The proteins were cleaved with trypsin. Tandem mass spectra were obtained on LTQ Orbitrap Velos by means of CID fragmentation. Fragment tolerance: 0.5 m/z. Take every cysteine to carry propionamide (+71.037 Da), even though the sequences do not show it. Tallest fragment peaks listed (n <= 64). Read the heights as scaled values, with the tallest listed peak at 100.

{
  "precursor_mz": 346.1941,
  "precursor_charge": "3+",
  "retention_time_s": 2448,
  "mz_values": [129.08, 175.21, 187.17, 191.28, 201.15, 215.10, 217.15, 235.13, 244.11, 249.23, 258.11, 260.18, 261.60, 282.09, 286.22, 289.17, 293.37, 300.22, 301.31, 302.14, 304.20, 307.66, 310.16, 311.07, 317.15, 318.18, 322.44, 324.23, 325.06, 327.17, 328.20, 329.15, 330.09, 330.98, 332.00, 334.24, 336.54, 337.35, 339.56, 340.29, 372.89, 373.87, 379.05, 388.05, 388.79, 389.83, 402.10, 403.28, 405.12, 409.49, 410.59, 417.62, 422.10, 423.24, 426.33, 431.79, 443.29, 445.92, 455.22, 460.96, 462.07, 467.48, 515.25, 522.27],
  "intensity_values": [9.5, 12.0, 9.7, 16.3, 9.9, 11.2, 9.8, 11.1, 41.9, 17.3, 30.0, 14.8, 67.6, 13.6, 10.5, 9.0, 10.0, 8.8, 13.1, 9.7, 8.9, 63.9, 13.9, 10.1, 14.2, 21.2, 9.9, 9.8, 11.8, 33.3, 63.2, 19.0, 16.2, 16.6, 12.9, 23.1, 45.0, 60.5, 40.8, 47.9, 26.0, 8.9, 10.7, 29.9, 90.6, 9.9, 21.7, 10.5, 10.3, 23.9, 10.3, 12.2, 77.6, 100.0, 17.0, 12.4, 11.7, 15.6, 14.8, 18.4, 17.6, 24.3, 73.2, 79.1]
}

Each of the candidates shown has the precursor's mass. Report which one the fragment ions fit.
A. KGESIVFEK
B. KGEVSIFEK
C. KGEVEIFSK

Answer: A
Matching the b and y ions to the spectrum gives 12 for A, 5 for B and 6 for C.

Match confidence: high, 98%
Fragment assignments:
423.24: y3
522.27: y4
515.25: b5
261.60: y4²⁺
307.66: b6²⁺
340.29: precursor-H2O³⁺
258.11: b5²⁺ or y2-H2O
402.10: b4
318.18: y5²⁺
426.33: y7²⁺
445.92: b8²⁺ or y8-H2O²⁺